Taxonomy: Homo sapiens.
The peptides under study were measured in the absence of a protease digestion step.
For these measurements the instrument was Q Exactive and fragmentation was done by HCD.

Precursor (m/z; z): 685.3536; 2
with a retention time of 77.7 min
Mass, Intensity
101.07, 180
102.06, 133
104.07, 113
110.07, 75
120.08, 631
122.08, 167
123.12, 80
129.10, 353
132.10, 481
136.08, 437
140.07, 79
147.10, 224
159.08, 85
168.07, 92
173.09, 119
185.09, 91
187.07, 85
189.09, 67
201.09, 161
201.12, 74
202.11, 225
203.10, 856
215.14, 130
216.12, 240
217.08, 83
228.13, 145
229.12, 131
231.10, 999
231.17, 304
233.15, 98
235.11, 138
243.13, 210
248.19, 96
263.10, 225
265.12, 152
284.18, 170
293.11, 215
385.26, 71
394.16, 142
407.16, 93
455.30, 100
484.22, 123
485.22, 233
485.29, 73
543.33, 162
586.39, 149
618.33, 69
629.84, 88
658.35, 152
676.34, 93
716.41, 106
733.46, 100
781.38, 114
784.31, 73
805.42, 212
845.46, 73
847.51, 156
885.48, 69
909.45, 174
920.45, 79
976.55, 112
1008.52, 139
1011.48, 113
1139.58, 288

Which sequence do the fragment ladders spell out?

The 2+ precursor ion, m/z 685.3536, has neutral mass 1368.693 Da.

y-ion series, C-terminus onward, starting at 19.018 (water plus a proton):
y1 132.10: +113.08 = L/I
y2 231.17: +99.07 = V
y(n) 586.39: +355.22 = a gap, left open
y(n) 733.46: +147.07 = F
y(n) 847.51: +114.05 = N
y(n) 976.55: +129.04 = E
Between the last y ion and the whole peptide (MH+): 393.15 = a gap, left open

b series from the N-terminal end, starting value H+ (1.007):
b2 231.10: +230.09 = tentatively E + T, or M + V, order unknown
b3 394.16: +163.06 = Y
b(n) 784.31: +390.15 = a gap, left open
b(n) 1011.48: +227.17 = tentatively K + V, order unknown
Between the last b ion and the whole peptide (MH+ - H2O): 340.21 = a gap, left open

Joining the ladders at b 1011.48 and y 231.17: 128.06 = Q

Result: [gap 230.09]YENF[gap 227.17]QVL, incomplete where a mass is shown. L stands for leucine or isoleucine, which have the same mass.

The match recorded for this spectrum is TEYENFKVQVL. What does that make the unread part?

TE accounts for the 230.09 gap (calc. 230.090).
KV accounts for the 227.17 gap (calc. 227.163).
The peptide's calculated mass is 1368.693 Da.

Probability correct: 99%
Peak assignments: 132.10 = y1, 231.17 = y2, 586.39 = y5, 733.46 = y6, 847.51 = y7, 976.55 = y8, 231.10 = b2, 394.16 = b3, 784.31 = b6, 1011.48 = b8, 203.10 = a2, 228.13 = internal VQ, 265.12 = internal EY-CO, 293.11 = internal EY, 407.16 = internal YEN, 455.30 = internal KVQV, 101.07 = immonium Q, 102.06 = immonium E, 120.08 = immonium F, 136.08 = immonium Y